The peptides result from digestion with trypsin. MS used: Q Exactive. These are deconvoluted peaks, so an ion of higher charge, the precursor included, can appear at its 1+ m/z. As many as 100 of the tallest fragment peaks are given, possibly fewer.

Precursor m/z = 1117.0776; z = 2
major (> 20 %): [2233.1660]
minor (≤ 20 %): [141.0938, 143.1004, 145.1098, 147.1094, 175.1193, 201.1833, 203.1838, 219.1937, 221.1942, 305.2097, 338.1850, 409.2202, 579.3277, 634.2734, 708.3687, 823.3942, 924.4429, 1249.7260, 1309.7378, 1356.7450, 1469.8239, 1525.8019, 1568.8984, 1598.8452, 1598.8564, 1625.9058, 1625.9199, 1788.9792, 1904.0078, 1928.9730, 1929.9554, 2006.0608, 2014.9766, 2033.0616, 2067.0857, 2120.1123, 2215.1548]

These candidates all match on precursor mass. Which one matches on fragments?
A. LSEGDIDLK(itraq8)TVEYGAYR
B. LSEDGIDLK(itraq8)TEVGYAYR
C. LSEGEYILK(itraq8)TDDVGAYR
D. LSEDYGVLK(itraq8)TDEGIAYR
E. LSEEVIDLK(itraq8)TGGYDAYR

Answer: D

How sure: almost certain, 99%
Annotated peaks: 2233.1660 -> parent, 1788.9792 -> y13, 708.3687 -> y6, 924.4429 -> y8, 579.3277 -> y5, 1469.8239 -> y10, 1625.9199 -> y12, 1356.7450 -> y9, 1525.8019 -> b11, 1904.0078 -> y14, 175.1193 -> y1, 409.2202 -> y3, 823.3942 -> y7, 2120.1123 -> y16, 305.2097 -> whole tag, 1568.8984 -> y11, 2033.0616 -> y15, 1309.7378 -> b9, 338.1850 -> y2